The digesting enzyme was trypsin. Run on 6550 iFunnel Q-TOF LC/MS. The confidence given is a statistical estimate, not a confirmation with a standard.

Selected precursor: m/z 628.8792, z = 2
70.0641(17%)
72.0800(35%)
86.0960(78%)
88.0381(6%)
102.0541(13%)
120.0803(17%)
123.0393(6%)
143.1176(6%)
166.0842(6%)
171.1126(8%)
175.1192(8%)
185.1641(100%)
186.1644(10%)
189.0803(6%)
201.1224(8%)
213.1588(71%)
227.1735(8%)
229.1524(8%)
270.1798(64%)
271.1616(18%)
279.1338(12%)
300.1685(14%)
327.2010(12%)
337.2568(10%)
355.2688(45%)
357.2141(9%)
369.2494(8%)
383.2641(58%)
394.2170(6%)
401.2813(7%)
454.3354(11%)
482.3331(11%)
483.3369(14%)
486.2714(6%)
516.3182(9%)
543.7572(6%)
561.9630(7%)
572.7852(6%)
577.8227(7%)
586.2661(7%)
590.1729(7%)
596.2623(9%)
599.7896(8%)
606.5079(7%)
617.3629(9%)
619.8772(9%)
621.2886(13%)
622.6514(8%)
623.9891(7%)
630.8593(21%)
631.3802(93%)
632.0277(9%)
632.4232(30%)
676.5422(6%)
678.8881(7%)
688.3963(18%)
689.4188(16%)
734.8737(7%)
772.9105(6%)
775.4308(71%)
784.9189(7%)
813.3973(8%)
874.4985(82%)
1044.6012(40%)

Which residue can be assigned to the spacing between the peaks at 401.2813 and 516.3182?
The match is aspartate (D): gap 115.0369, residue mass 115.0269.

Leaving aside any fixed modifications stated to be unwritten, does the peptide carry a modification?
No, there is none to report.

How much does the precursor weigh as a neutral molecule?
1255.744 Da, where the mass equals 2 times (m/z − 1.00728).

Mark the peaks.
m/z 72.0800: imm V
m/z 86.0960: imm L/I
m/z 88.0381: imm D
m/z 143.1176: internal-GI-CO
m/z 171.1126: internal-GI
m/z 175.1192: y(1)
m/z 185.1641: a(2)
m/z 213.1588: b(2)
m/z 227.1735: internal-IL
m/z 270.1798: b(3)
m/z 355.2688: a(4)
m/z 357.2141: internal-GIVS
m/z 369.2494: internal-VGIV
m/z 383.2641: b(4)
m/z 401.2813: y(3)
m/z 454.3354: a(5)
m/z 482.3331: b(5)
m/z 516.3182: y(4)
m/z 617.3629: y(5)
m/z 619.8772: precursor-H2O++
m/z 688.3963: y(6)
m/z 775.4308: y(7)
m/z 874.4985: y(8)
m/z 1044.6012: y(10)

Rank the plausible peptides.
LVGIVSATDILR (0.99)

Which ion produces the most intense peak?
m/z 185.1641 is due to a(2), that is, the first 2 residues (LV), charge 1+, minus CO.

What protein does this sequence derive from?
CBS domain containing membrane protein (MEALZ_3531, G4SVV8), residues 122 to 133.

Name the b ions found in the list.
b2, b3, b4 and b5.